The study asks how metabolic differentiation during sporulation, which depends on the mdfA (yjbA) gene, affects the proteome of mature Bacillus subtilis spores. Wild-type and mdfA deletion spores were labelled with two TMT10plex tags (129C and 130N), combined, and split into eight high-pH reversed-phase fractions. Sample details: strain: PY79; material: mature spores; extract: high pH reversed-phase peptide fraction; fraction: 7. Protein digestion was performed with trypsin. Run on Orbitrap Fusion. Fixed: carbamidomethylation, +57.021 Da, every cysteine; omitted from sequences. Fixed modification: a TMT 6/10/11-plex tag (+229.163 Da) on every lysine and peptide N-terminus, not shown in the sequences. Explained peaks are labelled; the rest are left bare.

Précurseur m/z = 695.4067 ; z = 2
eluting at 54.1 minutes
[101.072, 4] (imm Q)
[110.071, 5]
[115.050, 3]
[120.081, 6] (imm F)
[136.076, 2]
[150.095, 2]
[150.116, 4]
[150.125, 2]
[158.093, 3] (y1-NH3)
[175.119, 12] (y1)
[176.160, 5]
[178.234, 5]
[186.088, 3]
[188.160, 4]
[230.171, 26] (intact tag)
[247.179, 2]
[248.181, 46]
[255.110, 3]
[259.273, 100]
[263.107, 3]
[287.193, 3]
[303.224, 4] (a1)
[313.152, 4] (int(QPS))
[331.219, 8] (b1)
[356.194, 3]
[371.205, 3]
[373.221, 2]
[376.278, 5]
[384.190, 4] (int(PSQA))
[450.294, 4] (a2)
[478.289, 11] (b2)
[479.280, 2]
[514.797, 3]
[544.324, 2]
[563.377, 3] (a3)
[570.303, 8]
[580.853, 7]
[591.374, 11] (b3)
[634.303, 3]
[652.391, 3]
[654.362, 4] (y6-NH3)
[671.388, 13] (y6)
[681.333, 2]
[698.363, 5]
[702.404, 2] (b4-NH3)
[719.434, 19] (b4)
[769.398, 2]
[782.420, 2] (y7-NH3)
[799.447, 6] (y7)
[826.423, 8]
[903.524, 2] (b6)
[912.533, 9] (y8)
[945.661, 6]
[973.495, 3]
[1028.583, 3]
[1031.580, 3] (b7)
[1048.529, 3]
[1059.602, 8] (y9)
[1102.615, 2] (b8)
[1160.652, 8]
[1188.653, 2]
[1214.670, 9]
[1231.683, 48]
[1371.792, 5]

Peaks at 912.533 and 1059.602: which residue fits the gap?
The peaks are 147.069 apart, matching phenylalanine (F) with residue mass 147.068.

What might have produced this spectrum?
TFIQPSQALR
Probability correct: 0.99

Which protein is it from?
Amidophosphoribosyltransferase (purF, P00497), residues 323 to 332.

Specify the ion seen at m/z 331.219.
Peak at m/z 331.219, assigned b1: the first residue (T), charge 1+.

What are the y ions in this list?
y1, y6, y7, y8 and y9.

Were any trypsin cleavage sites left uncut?
There are none.